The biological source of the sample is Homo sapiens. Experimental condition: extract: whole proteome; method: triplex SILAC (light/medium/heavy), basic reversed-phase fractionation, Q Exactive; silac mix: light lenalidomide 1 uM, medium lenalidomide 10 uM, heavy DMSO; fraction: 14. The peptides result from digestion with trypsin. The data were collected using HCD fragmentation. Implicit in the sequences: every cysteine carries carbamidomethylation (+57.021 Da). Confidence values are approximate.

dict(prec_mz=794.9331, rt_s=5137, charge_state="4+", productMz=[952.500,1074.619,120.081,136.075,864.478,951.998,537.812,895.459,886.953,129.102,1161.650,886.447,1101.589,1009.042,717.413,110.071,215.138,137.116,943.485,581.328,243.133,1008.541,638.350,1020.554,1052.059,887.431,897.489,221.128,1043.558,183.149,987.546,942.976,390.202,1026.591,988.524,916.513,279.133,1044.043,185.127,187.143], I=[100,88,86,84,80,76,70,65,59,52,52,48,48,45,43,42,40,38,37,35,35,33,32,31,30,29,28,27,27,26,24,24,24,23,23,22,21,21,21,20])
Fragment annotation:
717.413 → y6
864.478 → y7 +F
1074.619 → y9 +PL
537.812 → y9^2
1161.650 → y10 +S
581.328 → y10^2
895.459 → b15^2
951.998 → b16^2 +I
1008.541 → b17^2 +I
1052.059 → b18^2 +S
129.102 → y1-H2O
886.447 → b15-H2O^2
943.485 → b16-NH3^2
187.143 → TI-CO internal
215.138 → TI internal
243.133 → EL internal
120.081 → Imm-F
886.953 → b15-H2O^2 isotope
952.500 → b16^2 isotope
1009.042 → b17^2 isotope
Rank 1: MKDIPKRPFSQCLSTIISPLFAELKEK (tentative, 60%)